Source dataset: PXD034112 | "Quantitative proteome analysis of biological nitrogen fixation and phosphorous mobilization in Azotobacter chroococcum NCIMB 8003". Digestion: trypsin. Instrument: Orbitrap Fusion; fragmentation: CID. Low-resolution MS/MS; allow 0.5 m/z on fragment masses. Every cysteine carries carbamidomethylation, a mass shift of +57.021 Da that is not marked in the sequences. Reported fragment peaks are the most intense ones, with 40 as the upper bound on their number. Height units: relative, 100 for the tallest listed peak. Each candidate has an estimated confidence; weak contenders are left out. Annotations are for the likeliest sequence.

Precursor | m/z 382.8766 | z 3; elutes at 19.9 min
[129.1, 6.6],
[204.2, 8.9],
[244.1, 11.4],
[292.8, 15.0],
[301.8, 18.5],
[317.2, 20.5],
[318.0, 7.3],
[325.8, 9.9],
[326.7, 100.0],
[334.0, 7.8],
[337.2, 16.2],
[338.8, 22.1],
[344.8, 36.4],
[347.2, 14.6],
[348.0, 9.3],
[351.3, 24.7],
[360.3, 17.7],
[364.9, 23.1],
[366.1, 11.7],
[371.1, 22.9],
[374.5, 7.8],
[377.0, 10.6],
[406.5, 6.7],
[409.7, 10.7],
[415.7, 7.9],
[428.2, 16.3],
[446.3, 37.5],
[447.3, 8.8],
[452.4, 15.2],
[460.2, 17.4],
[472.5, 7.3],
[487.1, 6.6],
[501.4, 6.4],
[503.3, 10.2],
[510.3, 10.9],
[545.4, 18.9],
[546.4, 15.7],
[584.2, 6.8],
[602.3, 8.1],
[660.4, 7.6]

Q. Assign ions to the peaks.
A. 204.2 is y2 +GK, 317.2 is y3 +L, 446.3 is y4 +E, 545.4 is y5 +V, 660.4 is y6 +D, 452.4 is y8^2 +KD, 344.8 is y9^3 +K, 244.1 is b2 +DK, 487.1 is b4 +KD, 602.3 is b5 +D, 301.8 is b5^2, 351.3 is b6^2 +V, 415.7 is b7^2 +E, 472.5 is b8^2 +L, 129.1 is y1-H2O, 428.2 is y4-H2O, 292.8 is b5-H2O^2, 377.0 is precursor-H2O^3, 447.3 is y4+i

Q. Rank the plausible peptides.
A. DKKDDVELGK
Match confidence: 99%
Alternatives: none close

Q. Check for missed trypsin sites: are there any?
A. It contains 2, located after K2 and K3.

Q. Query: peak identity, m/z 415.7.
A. That peak, m/z 415.7, is b7^2: the first 7 residues (DKKDDVE), charge 2+.